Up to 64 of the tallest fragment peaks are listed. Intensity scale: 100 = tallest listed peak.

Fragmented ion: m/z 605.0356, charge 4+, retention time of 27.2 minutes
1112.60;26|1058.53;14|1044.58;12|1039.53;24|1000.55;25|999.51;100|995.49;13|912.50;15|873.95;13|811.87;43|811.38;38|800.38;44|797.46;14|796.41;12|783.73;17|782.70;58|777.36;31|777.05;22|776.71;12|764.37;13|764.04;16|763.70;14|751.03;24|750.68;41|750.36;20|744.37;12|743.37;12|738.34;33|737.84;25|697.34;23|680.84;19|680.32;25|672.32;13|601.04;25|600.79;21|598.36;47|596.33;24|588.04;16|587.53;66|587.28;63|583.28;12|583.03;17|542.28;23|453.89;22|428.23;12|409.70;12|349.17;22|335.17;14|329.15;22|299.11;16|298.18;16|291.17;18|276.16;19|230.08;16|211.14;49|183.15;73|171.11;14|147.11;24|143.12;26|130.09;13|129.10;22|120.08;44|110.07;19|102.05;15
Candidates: {"APNREEVFDERAANFENHSGK": "near certain"}
Mass error: -1.0 ppm; Bond coverage: 13 of 20; Protein: Vinculin (VCL, P18206); Location: 619-639; Protein's organism: Homo sapiens; Precursor neutral mass: 2416.113 Da
Peak labels:
imm(E)	102.05
imm(H)	110.07
imm(F)	120.08
y1-H2O	129.10
y1-NH3	130.09
y1	147.11
y3	291.17
b6++	349.17
y7++	409.70
y4	428.23
y12+++	453.89
y5	542.28
precursor-NH3++++	600.79
b11++	672.32
y12++	680.32
b6	697.34
y13++	737.84
y13++ isotope	738.34
b13++	743.37
y19+++	750.36
y20+++	782.70
b7	796.41
b14++	800.38
y14++	811.38
y14++ isotope	811.87

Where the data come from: Species of origin: Homo sapiens. Ions fragmented via HCD.